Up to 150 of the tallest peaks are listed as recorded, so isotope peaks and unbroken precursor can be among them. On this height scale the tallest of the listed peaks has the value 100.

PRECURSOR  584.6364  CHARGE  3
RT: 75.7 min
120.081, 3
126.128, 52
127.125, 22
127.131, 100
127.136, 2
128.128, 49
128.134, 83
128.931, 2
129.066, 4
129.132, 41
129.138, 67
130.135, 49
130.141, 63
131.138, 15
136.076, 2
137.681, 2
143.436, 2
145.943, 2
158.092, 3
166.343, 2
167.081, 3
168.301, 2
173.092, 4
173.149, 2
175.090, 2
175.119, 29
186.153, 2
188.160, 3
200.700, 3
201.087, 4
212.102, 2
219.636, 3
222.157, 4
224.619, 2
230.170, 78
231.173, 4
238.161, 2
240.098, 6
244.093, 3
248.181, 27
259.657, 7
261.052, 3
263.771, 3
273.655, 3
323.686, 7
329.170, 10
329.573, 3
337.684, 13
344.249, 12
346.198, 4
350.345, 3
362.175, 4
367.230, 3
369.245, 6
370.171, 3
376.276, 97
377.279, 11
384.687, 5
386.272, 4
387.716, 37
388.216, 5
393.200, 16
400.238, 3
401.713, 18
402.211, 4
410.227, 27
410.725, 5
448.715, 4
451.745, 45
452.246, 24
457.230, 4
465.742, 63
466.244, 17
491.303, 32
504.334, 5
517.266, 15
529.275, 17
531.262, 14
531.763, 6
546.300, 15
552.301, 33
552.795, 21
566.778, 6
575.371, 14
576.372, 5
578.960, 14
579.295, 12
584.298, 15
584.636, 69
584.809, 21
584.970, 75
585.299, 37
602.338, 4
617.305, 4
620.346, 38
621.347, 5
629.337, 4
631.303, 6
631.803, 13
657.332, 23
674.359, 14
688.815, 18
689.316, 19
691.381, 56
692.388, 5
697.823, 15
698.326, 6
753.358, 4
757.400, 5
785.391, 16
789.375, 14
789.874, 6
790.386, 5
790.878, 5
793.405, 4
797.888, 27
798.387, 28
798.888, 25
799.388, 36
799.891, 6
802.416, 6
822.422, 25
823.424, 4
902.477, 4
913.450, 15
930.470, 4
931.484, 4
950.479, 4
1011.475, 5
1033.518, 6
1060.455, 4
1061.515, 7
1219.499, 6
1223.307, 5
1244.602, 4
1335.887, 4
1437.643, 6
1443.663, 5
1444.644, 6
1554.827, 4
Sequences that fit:
  [+229.1629]-RC[+57.0215]QQQMAEDK[+229.1629]: 0.99
Chemical formula: C65[13C]8H124N20[15N]2O23S2
Calculated mass: 1750.8860 Da
Mass error: +0.8 ppm
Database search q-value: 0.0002
Protein match: NF-kappa-B essential modulator (IKBKG, Q9Y6K9)
Measured neutral mass: 1750.887 Da
Residues the ladder does not order: none
Fragment ions: [(126.128, "reporter"), (127.125, "reporter"), (127.131, "reporter"), (127.136, "reporter"), (128.128, "reporter"), (128.134, "reporter"), (129.132, "reporter"), (129.138, "reporter"), (130.135, "reporter"), (130.141, "reporter"), (131.138, "reporter"), (173.092, "int AE-CO"), (201.087, "int AE"), (230.170, "intact tag"), (231.173, "intact tag isotope"), (273.655, "b2(2+)"), (329.170, "b3-NH3(2+)"), (337.684, "b3(2+)"), (346.198, "y4(2+)"), (376.276, "y1"), (377.279, "y1 isotope"), (386.272, "b1"), (393.200, "b4-NH3(2+)"), (401.713, "b4(2+)"), (402.211, "b4(2+) isotope"), (457.230, "b5-NH3(2+)"), (465.742, "b5(2+)"), (466.244, "b5(2+) isotope"), (491.303, "y2"), (529.275, "b2-NH3"), (531.262, "b6(2+)"), (531.763, "b6(2+) isotope"), (546.300, "b2"), (566.778, "b7(2+)"), (578.960, "precursor-NH3(3+)"), (579.295, "precursor-NH3(3+) isotope"), (584.636, "precursor(3+)"), (584.970, "precursor(3+) isotope"), (585.299, "precursor(3+) 2nd isotope"), (602.338, "y3-H2O"), (620.346, "y3"), (621.347, "y3 isotope"), (631.303, "b8(2+)"), (657.332, "b3-NH3"), (674.359, "b3"), (688.815, "b9(2+)"), (689.316, "b9(2+) isotope"), (691.381, "y4"), (692.388, "y4 isotope"), (785.391, "b4-NH3"), (802.416, "b4"), (822.422, "y5"), (823.424, "y5 isotope"), (902.477, "a5"), (913.450, "b5-NH3"), (930.470, "b5"), (950.479, "y6"), (1033.518, "a6"), (1061.515, "b6")]

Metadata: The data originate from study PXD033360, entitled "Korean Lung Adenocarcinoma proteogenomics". Species: Homo sapiens. The proteins underwent trypsin digestion. Setup: Q Exactive, HCD.